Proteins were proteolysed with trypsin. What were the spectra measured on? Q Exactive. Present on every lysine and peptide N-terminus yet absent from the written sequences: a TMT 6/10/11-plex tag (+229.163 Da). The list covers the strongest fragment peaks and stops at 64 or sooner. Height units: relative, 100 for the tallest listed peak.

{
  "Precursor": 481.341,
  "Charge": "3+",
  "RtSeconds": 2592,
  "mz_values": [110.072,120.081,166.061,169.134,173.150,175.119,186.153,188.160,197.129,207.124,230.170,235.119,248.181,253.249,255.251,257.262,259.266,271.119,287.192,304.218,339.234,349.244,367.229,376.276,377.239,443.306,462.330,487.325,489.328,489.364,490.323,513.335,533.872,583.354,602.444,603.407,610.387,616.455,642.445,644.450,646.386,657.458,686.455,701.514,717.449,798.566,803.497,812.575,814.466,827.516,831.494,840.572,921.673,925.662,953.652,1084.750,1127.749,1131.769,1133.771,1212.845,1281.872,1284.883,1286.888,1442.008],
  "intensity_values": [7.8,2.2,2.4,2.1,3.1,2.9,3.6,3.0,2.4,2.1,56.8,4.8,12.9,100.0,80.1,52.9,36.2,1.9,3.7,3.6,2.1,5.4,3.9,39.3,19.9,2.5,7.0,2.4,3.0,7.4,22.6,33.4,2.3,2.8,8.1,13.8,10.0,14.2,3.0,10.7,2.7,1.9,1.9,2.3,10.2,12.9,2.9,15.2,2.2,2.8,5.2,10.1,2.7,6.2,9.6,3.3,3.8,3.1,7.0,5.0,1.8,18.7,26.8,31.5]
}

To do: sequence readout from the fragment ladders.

The precursor sits at m/z 481.341 with charge 3+, so the neutral mass is 1441.001 Da.

Start at 19.018 (water plus a proton) and follow the y series from the C-terminus:
y1 376.276: +357.258 = K(+229.16)
y2 489.364: +113.088 = L/I
y3 602.444: +113.080 = L/I
y4 701.514: +99.070 = V
y5 798.566: +97.052 = P
The last y ion falls 643.44 short of MH+, which corresponds to maybe G + K(+229.16), after taking off the terminal +229.16; order not shown

b ladder from the N-terminus, baseline proton = 1.007:
b1 287.192: +286.185 = G with the terminal +229.16
b2 644.450: +357.258 = K(+229.16)
b4 840.572: +196.122 = maybe P + V; order not shown
b5 953.652: +113.080 = L/I
Last b ion to whole peptide (MH+, less water): 470.35 = maybe K(+229.16) + L/I; order not shown

matched_peptide = GKPVLLK; calculated_mass = 1441.000 Da. The mass differences alone cannot distinguish L from I.

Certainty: 0.99
Matched peaks: 376.276: y1, 489.364: y2, 602.444: y3, 701.514: y4, 798.566: y5, 287.192: b1, 644.450: b2, 840.572: b4, 953.652: b5, 533.872: b6^2, 616.455: a2, 812.575: a4, 925.662: a5, 1442.008: precursor, 230.170: cleaved tag